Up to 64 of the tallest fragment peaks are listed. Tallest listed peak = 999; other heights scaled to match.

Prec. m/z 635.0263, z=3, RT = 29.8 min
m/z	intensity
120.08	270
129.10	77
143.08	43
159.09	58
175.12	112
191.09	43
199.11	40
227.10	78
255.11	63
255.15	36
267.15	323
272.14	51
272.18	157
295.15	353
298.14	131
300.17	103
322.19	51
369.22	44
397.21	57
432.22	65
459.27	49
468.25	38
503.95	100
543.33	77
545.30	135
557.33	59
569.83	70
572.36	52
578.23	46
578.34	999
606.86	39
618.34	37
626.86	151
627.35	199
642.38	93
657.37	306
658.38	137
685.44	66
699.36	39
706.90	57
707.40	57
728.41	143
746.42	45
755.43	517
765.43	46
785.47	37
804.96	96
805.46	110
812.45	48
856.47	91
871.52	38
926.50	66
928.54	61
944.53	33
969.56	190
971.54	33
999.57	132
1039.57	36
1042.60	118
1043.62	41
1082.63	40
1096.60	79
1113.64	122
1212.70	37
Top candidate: FFVPEAVAGSLKPGQSIR, 99%
Mods: none | Error: +10.9 ppm | Matched intensity: 45% | Bond coverage: 10 of 17 | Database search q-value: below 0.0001 | Protein: Secretion protein HlyD (C3Y92_11045, A0A4P6I1R0) | Protein positions: 237-254 | Order taken from the database: G9-L11, P13-I17
Ions assigned: 175.12 -> y1 | 657.37 -> y6 | 785.47 -> y7 | 1042.60 -> y10 | 1113.64 -> y11 | 557.33 -> y11²⁺ | 1212.70 -> y12 | 606.86 -> y12²⁺ | 642.38 -> y13²⁺ | 706.90 -> y14²⁺ | 755.43 -> y15²⁺ | 503.95 -> y15³⁺ | 804.96 -> y16²⁺ | 295.15 -> b2 | 1096.60 -> y11-NH3 | 746.42 -> y15-H2O²⁺ | 856.47 -> b17-NH3²⁺ | 267.15 -> a2 | 298.14 -> PEA internal | 397.21 -> VPEA internal | 120.08 -> immonium F | 707.40 -> y14²⁺ isotope | 805.46 -> y16²⁺ isotope
Likely also present: DRAGWIINLGR [z=2] - 459.27 -> y4 | 572.36 -> y5 | 685.44 -> y6 | 699.36 -> b6 | 871.52 -> y7 | 928.54 -> y8 | 999.57 -> y9 | 1039.57 -> b9

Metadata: Recorded for this sample: material: cells; genotype: wild type; treatment: electron donor: ethanol; dose: 20 mM; medium: sulfate basal medium with cobalt and vitamin B12; time: mid-exponential phase. Proteins were digested with trypsin. Mass spectrometer: Orbitrap Exploris 480. Fragmentation method: HCD.